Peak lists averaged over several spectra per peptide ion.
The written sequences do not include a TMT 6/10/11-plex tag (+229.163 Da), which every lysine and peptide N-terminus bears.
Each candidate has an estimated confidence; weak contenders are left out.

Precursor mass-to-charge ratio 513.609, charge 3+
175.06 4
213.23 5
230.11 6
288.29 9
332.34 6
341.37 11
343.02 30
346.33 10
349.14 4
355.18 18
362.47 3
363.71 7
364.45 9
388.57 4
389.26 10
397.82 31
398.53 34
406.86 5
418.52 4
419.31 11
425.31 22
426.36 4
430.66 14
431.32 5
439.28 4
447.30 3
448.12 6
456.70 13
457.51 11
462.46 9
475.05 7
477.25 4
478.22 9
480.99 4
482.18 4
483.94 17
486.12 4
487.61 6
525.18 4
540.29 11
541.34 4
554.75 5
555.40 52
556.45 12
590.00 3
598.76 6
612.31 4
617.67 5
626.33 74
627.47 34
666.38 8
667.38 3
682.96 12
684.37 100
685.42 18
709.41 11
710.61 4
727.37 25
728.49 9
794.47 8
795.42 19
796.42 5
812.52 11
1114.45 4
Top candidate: LPDATQGSDHLR
Confidence in the match: 0.99
Chemical formula: C62[13C]4H108N19[15N]O22; Explained intensity: 66%
Peak annotations:
175.06 4 y1
213.23 5 y3^2
230.11 6 ?
288.29 9 y2
332.34 6 ?
341.37 11 ?
343.02 30 y6^2
346.33 10 ?
349.14 4 ?
355.18 18 ?
362.47 3 ?
363.71 7 ?
364.45 9 b5^2
388.57 4 ?
389.26 10 ?
397.82 31 y7-H2O^2
398.53 34 ?
406.86 5 y7^2
418.52 4 ?
419.31 11 b6-H2O^2
425.31 22 y3
426.36 4 y3 13C
430.66 14 ?
431.32 5 ?
439.28 4 ?
447.30 3 ?
448.12 6 ?
456.70 13 b7^2
457.51 11 ?
462.46 9 ?
475.05 7 ?
477.25 4 ?
478.22 9 ?
480.99 4 ?
482.18 4 ?
483.94 17 y9-H2O^2
486.12 4 ?
487.61 6 ?
525.18 4 ?
540.29 11 y4
541.34 4 y4 13C
554.75 5 ?
555.40 52 b3
556.45 12 b3 13C
590.00 3 ?
598.76 6 y11^2
612.31 4 ?
617.67 5 ?
626.33 74 b4 or b10^2
627.47 34 ?
666.38 8 y6-H2O
667.38 3 ?
682.96 12 b11^2
684.37 100 y6
685.42 18 y6 13C
709.41 11 b5-H2O
710.61 4 ?
727.37 25 b5
728.49 9 b5 13C
794.47 8 ?
795.42 19 y7-NH3
796.42 5 y7-NH3 13C
812.52 11 y7
1114.45 4 b9

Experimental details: The sample material stems from Zea mays. Note that fragmentation was by CID. Fragment m/z values are accurate only to about 0.5.